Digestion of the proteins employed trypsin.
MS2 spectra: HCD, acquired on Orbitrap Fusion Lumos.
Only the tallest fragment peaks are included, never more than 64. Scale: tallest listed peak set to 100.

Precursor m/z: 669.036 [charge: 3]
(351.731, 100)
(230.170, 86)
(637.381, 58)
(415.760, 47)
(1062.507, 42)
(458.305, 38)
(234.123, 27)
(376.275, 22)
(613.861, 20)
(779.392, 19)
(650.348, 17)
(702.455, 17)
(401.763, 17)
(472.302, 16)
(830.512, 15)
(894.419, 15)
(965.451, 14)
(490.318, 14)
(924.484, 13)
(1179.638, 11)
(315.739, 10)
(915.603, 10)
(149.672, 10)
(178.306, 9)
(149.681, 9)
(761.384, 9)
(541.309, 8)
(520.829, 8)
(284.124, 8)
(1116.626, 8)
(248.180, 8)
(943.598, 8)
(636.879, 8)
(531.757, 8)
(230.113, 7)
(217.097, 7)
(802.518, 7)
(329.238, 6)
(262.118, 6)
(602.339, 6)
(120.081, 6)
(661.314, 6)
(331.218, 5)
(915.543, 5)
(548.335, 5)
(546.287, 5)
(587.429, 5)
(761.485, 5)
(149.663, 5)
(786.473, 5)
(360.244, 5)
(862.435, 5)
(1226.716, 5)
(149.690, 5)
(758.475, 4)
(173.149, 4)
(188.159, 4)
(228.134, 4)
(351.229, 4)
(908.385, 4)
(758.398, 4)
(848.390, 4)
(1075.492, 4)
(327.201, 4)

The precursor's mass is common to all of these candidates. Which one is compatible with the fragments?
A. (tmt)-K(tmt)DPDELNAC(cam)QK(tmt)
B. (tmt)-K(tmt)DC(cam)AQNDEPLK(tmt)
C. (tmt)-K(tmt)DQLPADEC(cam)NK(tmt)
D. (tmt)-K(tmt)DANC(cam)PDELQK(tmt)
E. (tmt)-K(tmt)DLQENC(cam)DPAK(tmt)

Option C. Tally of matched b and y ions: 5 for A, 4 for B, 19 for C, 4 for D and 8 for E.

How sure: high, 99%
Fragment matches: 376.275: y(1); 490.318: y(2); 650.348: y(3); 779.392: y(4); 894.419: y(5); 965.451: y(6); 1062.507: y(7); 531.757: y(7) 2+; 587.429: b(1); 702.455: b(2); 351.731: b(2) 2+; 830.512: b(3); 415.760: b(3) 2+; 943.598: b(4); 472.302: b(4) 2+; 520.829: b(5) 2+; 1226.716: b(7); 613.861: b(7) 2+; 758.398: b(9) 2+; 761.384: y(4)-H2O; 802.518: a(3); 915.603: a(4); 284.124: int PAD; 230.170: tag ion